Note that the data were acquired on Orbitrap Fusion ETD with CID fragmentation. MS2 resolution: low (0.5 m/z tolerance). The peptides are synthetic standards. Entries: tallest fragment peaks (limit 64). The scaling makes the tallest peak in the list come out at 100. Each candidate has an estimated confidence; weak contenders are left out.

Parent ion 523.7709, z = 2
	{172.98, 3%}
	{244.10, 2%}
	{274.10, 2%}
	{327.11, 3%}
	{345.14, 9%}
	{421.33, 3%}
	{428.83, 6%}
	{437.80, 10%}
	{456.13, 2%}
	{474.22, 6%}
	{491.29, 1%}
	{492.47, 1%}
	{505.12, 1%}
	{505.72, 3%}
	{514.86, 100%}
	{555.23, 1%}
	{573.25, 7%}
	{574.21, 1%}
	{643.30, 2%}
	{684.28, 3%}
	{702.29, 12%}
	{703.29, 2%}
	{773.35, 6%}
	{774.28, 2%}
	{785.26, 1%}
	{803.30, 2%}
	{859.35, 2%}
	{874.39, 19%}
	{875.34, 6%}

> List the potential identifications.
TATAEVETPK - 99%

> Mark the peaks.
172.98: b2 | 244.10: y2 | 274.10: b3 | 345.14: b4 or y3 | 428.83: y8-H2O^2 | 437.80: y8^2 | 514.86: precursor-H2O^2 | 702.29: y6 or b7 | 773.35: y7 | 774.28: y7 isotope | 785.26: b8-H2O | 803.30: b8 | 874.39: y8 | 875.34: y8 isotope

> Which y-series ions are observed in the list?
y2, y7 and y8.

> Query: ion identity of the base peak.
Peak m/z 514.86 -> precursor-H2O^2: the whole peptide after loss of water.

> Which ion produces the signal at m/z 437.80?
mz=437.80; ion=y8^2; description=the last 8 residues (TAEVETPK), charge 2+